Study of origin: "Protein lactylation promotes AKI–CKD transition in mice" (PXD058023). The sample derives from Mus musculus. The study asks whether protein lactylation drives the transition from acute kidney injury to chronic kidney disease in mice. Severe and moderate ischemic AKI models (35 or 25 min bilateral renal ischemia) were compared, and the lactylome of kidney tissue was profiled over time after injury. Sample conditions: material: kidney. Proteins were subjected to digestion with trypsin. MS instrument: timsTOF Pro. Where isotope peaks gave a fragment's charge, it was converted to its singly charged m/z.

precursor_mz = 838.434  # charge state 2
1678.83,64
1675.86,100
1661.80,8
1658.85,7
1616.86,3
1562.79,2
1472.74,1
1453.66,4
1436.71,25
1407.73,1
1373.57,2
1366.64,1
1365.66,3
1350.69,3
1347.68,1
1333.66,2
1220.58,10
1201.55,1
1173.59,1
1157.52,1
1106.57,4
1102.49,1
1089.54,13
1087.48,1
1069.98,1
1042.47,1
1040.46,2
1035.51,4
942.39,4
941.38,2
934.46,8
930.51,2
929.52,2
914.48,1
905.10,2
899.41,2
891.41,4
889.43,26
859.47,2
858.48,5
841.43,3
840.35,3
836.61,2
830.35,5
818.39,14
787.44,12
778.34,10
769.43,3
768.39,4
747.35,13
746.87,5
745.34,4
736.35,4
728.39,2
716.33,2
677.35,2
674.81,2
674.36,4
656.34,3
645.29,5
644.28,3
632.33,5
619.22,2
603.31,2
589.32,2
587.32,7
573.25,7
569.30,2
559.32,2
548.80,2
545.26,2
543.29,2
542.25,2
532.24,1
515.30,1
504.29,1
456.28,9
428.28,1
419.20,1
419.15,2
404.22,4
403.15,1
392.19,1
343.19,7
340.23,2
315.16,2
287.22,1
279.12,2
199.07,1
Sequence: IASAIMK[Lactyl]AADEVAEGK, moderate, 75%
Annotated peaks: y3-H2O (315.16) | b4 (343.19) | y4 (404.22) | b5 (456.28) | b6 (587.32) | y6 (632.33) | y7 (747.35) | b7-H2O (769.43) | b7 (787.44) | y8 (818.39) | b8-NH3 (841.43) | b8 (858.48) | y9 (889.43) | b9 (929.52) | y10 (1089.54) | b11 (1173.59) | y11 (1220.58) | y12 (1333.66) | b14 (1472.74) | y15 (1562.79) | prec (1675.86)